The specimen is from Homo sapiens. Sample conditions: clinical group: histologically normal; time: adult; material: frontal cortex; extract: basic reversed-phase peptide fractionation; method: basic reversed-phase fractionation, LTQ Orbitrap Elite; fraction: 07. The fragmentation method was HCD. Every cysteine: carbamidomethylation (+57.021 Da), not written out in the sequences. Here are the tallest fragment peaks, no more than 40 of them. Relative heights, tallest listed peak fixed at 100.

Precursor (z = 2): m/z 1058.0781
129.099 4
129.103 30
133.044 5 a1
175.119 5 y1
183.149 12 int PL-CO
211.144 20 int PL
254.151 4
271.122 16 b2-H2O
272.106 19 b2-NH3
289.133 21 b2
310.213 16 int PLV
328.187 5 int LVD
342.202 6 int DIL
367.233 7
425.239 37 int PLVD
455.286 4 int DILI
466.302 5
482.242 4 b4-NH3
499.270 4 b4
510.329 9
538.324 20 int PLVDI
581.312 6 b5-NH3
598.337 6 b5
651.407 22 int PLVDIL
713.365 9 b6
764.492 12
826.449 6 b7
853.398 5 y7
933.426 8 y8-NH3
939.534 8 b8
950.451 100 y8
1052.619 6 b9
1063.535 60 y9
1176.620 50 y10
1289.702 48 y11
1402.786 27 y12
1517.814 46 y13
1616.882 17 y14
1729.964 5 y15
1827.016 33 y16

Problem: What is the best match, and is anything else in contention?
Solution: {"CKPLVDILILPGYVQACR": "confident"}

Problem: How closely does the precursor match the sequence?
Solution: The theoretical value, m/z 1058.0763, yields a relative error of +1.7 ppm.

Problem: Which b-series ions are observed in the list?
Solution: b2, b4, b5, b6, b7, b8 and b9.

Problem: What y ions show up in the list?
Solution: y1, y7, y8, y9, y10, y11, y12, y13, y14, y15 and y16.

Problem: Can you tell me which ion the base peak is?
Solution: The ion at m/z 950.451 is y8, corresponding to the last 8 residues (PGYVQACR), charge 1+.